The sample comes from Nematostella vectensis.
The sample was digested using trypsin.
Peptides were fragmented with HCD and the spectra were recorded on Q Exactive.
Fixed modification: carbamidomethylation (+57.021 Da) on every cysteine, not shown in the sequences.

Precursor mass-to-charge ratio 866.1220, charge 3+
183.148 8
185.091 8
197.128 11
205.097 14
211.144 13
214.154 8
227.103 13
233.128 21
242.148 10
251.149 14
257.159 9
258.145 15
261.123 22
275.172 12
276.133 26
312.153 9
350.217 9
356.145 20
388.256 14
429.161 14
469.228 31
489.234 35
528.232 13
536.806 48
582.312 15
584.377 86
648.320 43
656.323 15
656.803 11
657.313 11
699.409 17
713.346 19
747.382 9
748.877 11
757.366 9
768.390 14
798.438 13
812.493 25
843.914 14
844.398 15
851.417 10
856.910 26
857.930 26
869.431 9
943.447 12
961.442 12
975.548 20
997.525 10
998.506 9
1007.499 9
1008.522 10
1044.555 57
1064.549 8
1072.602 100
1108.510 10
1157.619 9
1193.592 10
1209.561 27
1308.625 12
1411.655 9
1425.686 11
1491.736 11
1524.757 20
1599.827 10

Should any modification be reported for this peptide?
Nope.

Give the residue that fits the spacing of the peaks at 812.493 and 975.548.
With a residue mass of 163.063, tyrosine (Y) matches the gap of 163.055.

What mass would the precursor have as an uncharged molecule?
2595.344 Da, calculated as (m/z − 1.00728) × 3.

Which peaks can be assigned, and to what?
1072.60 y9 | 584.38 y5 | 536.81 y9(2+) | 489.23 internal PYLD | 469.23 b4 | 812.49 y7 | 261.12 internal PY | 233.13 internal PY-CO | 1524.76 b13 | 975.55 y8 | 356.15 internal PEE | 713.35 b12(2+) | 699.41 y6 | 258.15 y2-NH3 | 582.31 b5 | 388.26 y3 | 429.16 internal PSED | 768.39 b6 | 528.23 internal PSEDV | 227.10 internal PE | 211.14 b2 | 275.17 y2 | 1425.69 b12 | 197.13 internal VP | 1599.83 y14 | 997.53 b8 | 851.42 b7-H2O | 242.15 internal IQ | 312.15 internal DVP | 257.16 y2-H2O | 869.43 b7 | 214.15 internal IQ-CO | 183.15 a2 | 185.09 internal PS

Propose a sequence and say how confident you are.
LPEELWTKPSEDVPYLDPVIQK 99%